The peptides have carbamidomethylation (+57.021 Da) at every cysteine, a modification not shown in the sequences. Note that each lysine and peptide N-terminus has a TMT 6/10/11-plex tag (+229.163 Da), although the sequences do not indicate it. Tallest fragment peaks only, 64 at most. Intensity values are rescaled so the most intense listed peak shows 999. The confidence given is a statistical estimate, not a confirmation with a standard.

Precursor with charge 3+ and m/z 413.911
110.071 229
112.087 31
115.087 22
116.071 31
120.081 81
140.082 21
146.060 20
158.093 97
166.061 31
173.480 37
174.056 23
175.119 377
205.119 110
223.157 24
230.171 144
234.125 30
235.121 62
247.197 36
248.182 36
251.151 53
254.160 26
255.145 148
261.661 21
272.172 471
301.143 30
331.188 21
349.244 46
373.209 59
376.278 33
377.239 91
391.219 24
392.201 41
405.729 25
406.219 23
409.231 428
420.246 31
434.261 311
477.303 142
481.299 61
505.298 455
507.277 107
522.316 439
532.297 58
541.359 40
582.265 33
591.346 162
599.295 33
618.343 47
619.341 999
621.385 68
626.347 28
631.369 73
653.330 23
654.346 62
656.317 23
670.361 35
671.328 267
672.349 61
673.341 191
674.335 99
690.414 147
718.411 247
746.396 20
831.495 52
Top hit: FGANVLHPR (99%)
Modifications: only the fixed ones; Calculated monoisotopic mass: 1238.7087 Da; Intensity explained: 76%; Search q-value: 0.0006; Source protein: ACT domain-containing protein (CHLRE_18g749447v5, A0A2K3CNJ5); Location: 355-363; Cleavage: one end was not made by the enzyme; Residues whose order the peaks leave open: none
What each peak is: 175.119 = y1 +R; 272.172 = y2 +P; 409.231 = y3 +H; 205.119 = y3^2+; 522.316 = y4 +L; 261.661 = y4^2+; 621.385 = y5 +V; 377.239 = b1 +F; 434.261 = b2 +G; 505.298 = b3 +A; 619.341 = b4 +N; 718.411 = b5 +V; 831.495 = b6 +L; 158.093 = y1-17; 254.160 = y2-18; 255.145 = y2-17; 391.219 = y3-18; 392.201 = y3-17; 349.244 = a1; 477.303 = a3; 591.346 = a4; 690.414 = a5; 223.157 = int. LH-28; 235.121 = int. HP; 251.151 = int. LH; 110.071 = immonium H; 112.087 = immonium R-17; 120.081 = immonium F; 230.171 = intact tag

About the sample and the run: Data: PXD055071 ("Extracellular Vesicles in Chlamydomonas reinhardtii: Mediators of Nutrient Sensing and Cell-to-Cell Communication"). The specimen is from Chlamydomonas reinhardtii. Sample details: material: extracellular vesicles from culture medium. Protease: trypsin. The instrument in this experiment was Orbitrap Fusion; ions were fragmented by HCD.